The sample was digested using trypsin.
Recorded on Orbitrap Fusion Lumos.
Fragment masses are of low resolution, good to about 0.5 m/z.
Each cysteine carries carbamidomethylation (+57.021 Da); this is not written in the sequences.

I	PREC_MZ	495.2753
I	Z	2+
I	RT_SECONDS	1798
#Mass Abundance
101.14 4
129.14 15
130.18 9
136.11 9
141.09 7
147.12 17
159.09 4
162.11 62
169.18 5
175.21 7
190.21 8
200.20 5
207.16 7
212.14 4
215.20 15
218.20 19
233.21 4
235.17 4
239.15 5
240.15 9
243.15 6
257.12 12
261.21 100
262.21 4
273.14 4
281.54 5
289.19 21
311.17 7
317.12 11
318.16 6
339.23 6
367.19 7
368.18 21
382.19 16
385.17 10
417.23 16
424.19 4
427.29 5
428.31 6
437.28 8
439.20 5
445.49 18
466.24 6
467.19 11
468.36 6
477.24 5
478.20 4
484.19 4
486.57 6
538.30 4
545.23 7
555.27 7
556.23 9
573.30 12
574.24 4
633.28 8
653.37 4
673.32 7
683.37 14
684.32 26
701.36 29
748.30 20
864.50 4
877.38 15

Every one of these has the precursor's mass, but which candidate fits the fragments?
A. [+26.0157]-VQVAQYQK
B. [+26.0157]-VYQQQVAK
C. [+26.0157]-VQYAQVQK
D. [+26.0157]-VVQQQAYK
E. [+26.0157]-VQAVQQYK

Option B. Matches among the b and y ions: 3 for A, 11 for B, 4 for C, 2 for D and 3 for E.

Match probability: 90%
Peak identities: a2 261.21; y6 701.36; y6-NH3 684.32; b2 289.19; y2 218.20; y1 147.12; b3 417.23; y1-H2O 129.14; y6-H2O 683.37; y5 573.30; y3 317.12; y5-NH3 556.23; Imm-Y 136.11; b5 673.32; b4 545.23; y4-NH3 428.31; y2-H2O 200.20; y4-H2O 427.29; y5 M+1 574.24; y7 864.50